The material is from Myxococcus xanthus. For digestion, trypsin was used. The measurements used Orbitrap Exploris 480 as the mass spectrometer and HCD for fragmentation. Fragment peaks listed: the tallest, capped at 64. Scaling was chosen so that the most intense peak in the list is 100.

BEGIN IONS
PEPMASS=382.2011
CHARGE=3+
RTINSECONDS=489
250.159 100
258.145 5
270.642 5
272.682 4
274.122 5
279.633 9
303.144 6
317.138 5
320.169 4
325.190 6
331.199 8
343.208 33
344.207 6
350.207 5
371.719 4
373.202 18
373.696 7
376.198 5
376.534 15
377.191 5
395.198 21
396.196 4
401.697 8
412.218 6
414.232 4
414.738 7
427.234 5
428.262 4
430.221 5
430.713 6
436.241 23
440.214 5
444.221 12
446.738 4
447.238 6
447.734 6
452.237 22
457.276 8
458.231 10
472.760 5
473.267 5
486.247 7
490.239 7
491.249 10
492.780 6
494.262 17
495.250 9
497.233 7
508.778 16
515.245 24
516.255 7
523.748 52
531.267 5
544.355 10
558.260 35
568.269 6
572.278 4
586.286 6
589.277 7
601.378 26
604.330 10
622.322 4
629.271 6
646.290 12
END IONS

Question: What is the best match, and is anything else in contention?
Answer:
  C[+57.0215]LEKDPARR	0.98

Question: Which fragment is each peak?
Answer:
- 250.159: y4++
- 274.122: b2+
- 371.719: y6++
- 376.198: precursor-H2O+++
- 412.218: internal KDPA
- 427.234: y7-H2O++
- 436.241: y7++
- 492.780: y8++
- 531.267: b4+
- 629.271: b5-NH3+
- 646.290: b5+